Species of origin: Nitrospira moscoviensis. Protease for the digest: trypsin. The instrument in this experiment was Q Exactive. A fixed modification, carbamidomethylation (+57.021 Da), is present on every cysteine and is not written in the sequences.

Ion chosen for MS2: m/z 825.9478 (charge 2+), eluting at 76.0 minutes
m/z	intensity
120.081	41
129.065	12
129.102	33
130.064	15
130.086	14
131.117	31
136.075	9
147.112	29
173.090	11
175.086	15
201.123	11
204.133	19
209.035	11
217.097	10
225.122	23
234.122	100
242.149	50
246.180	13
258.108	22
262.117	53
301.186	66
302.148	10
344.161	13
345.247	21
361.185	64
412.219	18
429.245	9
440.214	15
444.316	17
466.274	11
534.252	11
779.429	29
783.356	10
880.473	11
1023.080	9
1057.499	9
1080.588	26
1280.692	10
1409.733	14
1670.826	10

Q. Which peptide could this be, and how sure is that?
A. LQESLTSLGYDVVVK (99%)

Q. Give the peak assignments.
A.
b2	242.149
y1-H2O	129.102
y1	147.112
y7	779.429
y10	1080.588
b2-NH3	225.122
y3	345.247
y4	444.316
b4-H2O	440.214
y13	1409.733
y1-NH3	130.086
y2	246.180
y12	1280.692
immonium Y	136.075